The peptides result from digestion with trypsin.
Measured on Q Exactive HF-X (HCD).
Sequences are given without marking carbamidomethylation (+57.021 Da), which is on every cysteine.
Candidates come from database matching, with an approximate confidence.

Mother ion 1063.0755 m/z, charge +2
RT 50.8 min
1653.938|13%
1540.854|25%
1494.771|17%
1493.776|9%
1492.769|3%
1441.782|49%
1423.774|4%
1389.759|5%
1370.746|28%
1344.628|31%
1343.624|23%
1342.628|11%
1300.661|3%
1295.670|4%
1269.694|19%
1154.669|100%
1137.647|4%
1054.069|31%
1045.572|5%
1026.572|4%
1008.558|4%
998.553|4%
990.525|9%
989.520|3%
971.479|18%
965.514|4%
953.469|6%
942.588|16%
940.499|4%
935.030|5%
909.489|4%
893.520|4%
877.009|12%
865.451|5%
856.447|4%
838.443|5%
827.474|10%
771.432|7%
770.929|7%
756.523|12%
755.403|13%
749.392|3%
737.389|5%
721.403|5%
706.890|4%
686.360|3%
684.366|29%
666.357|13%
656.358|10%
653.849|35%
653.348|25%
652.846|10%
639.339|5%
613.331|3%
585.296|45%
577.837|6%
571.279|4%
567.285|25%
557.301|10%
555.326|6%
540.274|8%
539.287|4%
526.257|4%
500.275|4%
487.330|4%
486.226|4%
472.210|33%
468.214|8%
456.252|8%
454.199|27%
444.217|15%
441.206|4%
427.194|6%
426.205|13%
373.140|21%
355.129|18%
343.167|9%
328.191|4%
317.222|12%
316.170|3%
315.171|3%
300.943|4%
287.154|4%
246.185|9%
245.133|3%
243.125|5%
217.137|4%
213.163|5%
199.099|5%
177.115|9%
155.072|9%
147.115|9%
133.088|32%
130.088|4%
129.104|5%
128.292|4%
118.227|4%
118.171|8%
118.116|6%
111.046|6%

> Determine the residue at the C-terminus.
Lysine, i.e. K.

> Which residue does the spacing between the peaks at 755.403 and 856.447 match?
The spacing comes out at 101.044. That corresponds to threonine (T), residue mass 101.048.

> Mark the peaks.
147.115 y1 | 246.185 y2 | 317.222 y3 | 487.330 y5 | 756.523 y7 | 942.588 y9 | 1154.669 y11 | 577.837 y11++ | 1269.694 y12 | 1370.746 y13 | 1441.782 y14 | 1540.854 y15 | 770.929 y15++ | 1653.938 y16 | 827.474 y16++ | 877.009 y17++ | 998.553 y20++ | 373.140 b4 | 472.210 b5 | 585.296 b6 | 684.366 b7 | 755.403 b8 | 856.447 b9 | 971.479 b10 | 129.104 y1-H2O | 130.088 y1-NH3 | 1137.647 y11-NH3 | 1423.774 y14-H2O | 355.129 b4-H2O | 454.199 b5-H2O | 567.285 b6-H2O | 666.357 b7-H2O | 737.389 b8-H2O | 838.443 b9-H2O | 953.469 b10-H2O | 444.217 a5 | 557.301 a6 | 1054.069 precursor-H2O++ | 213.163 internal VL | 328.191 internal DVL | 343.167 internal GADV | 771.432 y15++ isotope

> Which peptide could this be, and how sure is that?
EGADVLVATDPDADRLGIAVK (confidence 0.99)

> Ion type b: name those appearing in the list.
b4, b5, b6, b7, b8, b9 and b10.

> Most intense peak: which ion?
The ion at m/z 1154.669 is y11, corresponding to the last 11 residues (PDADRLGIAVK), charge 1+.

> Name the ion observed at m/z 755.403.
Assignment for m/z 755.403: b8, i.e. the first 8 residues (EGADVLVA), charge 1+.